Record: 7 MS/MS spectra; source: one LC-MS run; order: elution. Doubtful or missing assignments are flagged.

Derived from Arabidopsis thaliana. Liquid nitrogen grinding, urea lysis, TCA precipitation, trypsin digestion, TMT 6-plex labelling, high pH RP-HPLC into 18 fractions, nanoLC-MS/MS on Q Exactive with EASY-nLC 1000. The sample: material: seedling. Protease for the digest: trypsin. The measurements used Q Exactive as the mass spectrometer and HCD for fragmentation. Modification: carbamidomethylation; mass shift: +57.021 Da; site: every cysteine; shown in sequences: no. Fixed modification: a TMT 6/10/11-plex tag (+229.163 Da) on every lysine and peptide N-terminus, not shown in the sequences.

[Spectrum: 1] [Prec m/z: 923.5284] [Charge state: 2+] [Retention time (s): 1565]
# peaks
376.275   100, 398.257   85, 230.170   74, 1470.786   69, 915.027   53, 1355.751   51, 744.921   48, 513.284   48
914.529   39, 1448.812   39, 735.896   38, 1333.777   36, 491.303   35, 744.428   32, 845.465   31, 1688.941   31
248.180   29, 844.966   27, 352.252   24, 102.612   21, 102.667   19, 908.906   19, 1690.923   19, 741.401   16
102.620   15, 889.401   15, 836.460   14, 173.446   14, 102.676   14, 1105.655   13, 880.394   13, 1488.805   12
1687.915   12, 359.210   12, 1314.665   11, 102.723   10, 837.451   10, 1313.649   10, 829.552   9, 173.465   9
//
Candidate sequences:
#1 EIKFELDDK + a sodium ion in place of a proton (+21.982 Da) (site open) [0.90]
Fragment matches:
| m/z | ion |
|---|---|
| 230.17 | intact tag |
| 359.21 | b1 |
| 376.28 | y1 |
| 491.30 | y2 |
| 735.90 | b8²⁺ |
| 741.40 | y4 |
| 744.43 | y8²⁺ |
| 829.55 | b3 |
| 914.53 | precursor-H2O²⁺ |
| 915.03 | precursor-NH3²⁺ |
| 1105.66 | b5 |
| 1355.75 | b7 |
| 1470.79 | b8 |

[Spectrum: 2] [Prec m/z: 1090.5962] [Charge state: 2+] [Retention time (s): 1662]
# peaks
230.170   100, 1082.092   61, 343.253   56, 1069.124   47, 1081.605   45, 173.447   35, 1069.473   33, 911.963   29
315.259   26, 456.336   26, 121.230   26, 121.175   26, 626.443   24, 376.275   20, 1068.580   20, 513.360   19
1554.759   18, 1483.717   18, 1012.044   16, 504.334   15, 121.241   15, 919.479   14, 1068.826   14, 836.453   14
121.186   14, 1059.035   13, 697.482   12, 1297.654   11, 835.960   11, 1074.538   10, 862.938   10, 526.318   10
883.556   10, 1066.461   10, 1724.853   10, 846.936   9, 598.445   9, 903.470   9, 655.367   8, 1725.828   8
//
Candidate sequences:
#1 LIGLAGETNIQGEEQK, carrying a sodium ion in place of a proton (+21.982 Da) at an undetermined site [0.90]
Fragment matches:
| m/z | ion |
|---|---|
| 230.17 | intact tag |
| 315.26 | a1 |
| 343.25 | b1 |
| 376.28 | y1 |
| 456.34 | b2 |
| 504.33 | y2 |
| 513.36 | b3 |
| 598.45 | a4 |
| 626.44 | b4 |
| 697.48 | b5 |
| 862.94 | y14²⁺ |
| 883.56 | b7 |
| 919.48 | y15²⁺ |
| 1081.61 | precursor-H2O²⁺ |
| 1082.09 | precursor-NH3²⁺ |
| 1297.65 | y9 |
| 1483.72 | y11 |
| 1554.76 | y12 |
| 1724.85 | y14 |

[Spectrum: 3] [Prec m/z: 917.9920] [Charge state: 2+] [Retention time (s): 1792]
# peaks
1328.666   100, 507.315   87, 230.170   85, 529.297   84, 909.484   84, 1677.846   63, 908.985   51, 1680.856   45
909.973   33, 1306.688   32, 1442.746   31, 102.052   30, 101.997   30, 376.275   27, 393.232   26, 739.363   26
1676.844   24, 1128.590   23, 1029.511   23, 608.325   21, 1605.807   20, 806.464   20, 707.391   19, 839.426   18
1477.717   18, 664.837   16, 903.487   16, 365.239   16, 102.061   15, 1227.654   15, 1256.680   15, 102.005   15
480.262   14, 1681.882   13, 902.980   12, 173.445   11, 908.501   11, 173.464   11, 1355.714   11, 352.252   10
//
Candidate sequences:
#1 YSQVVSNALDMK, carrying a sodium ion in place of a proton (+21.982 Da) at an undetermined site [0.90]
Fragment matches:
| m/z | ion |
|---|---|
| 230.17 | intact tag |
| 365.24 | a1 |
| 376.28 | y1 |
| 393.23 | b1 |
| 480.26 | b2 |
| 507.32 | y2 |
| 608.33 | b3 |
| 707.39 | b4 |
| 806.46 | b5 |
| 908.99 | precursor-H2O²⁺ |
| 909.48 | precursor-NH3²⁺ |
| 1029.51 | y7 |
| 1128.59 | y8 |
| 1227.65 | y9 |
| 1328.67 | b10 |
| 1355.71 | y10 |
| 1442.75 | y11 |

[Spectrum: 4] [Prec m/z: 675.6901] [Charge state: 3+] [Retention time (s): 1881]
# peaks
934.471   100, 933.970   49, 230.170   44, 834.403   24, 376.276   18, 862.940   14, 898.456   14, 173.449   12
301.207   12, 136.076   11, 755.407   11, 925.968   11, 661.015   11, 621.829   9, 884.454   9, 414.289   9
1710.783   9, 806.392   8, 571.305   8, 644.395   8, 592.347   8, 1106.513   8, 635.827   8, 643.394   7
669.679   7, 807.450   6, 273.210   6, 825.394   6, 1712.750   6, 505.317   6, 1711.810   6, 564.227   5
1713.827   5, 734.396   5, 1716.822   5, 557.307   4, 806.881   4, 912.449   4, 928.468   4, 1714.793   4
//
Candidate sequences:
#1 AITQYLAEEYSEK with a sodium ion in place of a proton (+21.982 Da); the site is not settled [0.90]
Fragment matches:
| m/z | ion |
|---|---|
| 136.08 | immonium Y |
| 230.17 | intact tag |
| 273.21 | a1 |
| 301.21 | b1 |
| 376.28 | y1 |
| 414.29 | b2 |
| 505.32 | y2 |
| 592.35 | y3 |
| 643.39 | b4 |
| 669.68 | precursor-H2O³⁺ |
| 755.41 | y4 |
| 806.39 | y11²⁺ |
| 862.94 | y12²⁺ |
| 884.45 | y5 |
| 1106.51 | y7 |

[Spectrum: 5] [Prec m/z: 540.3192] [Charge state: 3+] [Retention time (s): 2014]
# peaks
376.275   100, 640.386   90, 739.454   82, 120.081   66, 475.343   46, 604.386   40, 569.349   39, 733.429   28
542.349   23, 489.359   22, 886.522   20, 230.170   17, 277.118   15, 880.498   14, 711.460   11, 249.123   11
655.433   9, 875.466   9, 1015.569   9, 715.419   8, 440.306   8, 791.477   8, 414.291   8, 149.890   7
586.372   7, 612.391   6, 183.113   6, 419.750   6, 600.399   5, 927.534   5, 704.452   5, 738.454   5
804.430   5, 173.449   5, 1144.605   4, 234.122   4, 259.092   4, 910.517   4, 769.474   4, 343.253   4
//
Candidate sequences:
#1 PIEAVFEEVK [0.99]
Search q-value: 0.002 | Residues whose order the peaks leave open: P1-I2
Fragment matches:
| m/z | ion |
|---|---|
| 120.08 | immonium F |
| 230.17 | intact tag |
| 249.12 | int. FE-CO |
| 259.09 | int. EE |
| 277.12 | int. FE |
| 376.28 | y1 |
| 440.31 | b2 |
| 475.34 | y2 |
| 569.35 | b3 |
| 586.37 | y3-H2O |
| 604.39 | y3 |
| 612.39 | a4 |
| 640.39 | b4 |
| 711.46 | a5 |
| 715.42 | y4-H2O |
| 733.43 | y4 |
| 739.45 | b5 |
| 880.50 | y5 |
| 886.52 | b6 |
| 1015.57 | b7 |
| 1144.61 | b8 |

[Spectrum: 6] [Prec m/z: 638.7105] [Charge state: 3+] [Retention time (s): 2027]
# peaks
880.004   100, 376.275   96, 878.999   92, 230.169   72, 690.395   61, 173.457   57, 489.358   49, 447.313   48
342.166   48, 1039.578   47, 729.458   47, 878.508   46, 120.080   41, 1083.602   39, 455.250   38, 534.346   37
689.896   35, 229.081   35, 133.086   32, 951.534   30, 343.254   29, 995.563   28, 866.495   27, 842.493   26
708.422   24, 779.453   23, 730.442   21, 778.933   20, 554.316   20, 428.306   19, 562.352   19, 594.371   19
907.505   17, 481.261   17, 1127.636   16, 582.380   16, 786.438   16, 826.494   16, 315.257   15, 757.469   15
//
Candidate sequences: unidentified

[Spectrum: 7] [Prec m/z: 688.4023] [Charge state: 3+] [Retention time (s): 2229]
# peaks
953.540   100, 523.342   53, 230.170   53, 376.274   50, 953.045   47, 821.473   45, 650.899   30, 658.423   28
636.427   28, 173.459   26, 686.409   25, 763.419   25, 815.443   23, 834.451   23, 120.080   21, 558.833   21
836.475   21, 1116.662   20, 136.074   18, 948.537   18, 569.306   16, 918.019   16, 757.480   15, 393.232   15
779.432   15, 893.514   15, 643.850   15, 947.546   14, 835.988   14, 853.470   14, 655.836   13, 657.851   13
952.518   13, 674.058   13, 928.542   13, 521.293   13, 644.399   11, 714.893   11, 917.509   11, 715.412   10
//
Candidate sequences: none found